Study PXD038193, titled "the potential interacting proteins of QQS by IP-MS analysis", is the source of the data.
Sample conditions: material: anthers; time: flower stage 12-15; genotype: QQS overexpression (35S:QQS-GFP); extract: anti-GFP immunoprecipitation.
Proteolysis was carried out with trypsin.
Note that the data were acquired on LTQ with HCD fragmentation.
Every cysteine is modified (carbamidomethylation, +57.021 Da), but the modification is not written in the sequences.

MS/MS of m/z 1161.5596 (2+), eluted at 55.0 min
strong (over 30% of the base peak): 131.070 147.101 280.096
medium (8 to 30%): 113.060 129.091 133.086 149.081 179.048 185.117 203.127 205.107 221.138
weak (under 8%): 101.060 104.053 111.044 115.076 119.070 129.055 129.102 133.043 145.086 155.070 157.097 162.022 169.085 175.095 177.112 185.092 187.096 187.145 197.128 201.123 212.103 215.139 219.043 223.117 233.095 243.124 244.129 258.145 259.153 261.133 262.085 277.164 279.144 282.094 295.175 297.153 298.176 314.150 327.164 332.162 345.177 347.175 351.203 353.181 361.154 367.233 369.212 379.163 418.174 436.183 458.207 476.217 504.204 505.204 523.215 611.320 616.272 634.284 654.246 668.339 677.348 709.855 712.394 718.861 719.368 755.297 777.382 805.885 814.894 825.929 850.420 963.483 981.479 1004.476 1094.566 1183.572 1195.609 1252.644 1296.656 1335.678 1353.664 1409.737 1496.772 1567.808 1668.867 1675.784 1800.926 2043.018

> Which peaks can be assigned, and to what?
immonium M 104.05, immonium C(cam) 133.04, y1 179.05, a2 187.15, b2-H2O 197.13, b2 215.14, int SGV 244.13, int GVT 258.15, y2-H2O 262.09, y2 280.10, b3-H2O 298.18, int PSF-H2O 314.15, int PSF 332.16, int SGVT 345.18, y3-H2O 361.15, y3 379.16, y4-H2O 418.17, y4 436.18, y5-H2O 505.20, y5 523.22, b16-H2O^2 825.93, b11 1183.57, b12 1296.66, b13 1409.74, b14 1496.77, b15 1567.81, b16 1668.87, y16 1675.78, b20 2043.02

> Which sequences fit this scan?
* LTTPSFGDLNHLISATMSGVTC 0.99

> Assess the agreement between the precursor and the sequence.
m/z (calc) = 1161.5589; error = +0.6 ppm.

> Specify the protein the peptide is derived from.
Tubulin beta-6 chain (TUBB6, P29514), residues 217 to 238 (not unique: other genes encoding it, 6).

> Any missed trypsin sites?
Missed cleavages: none.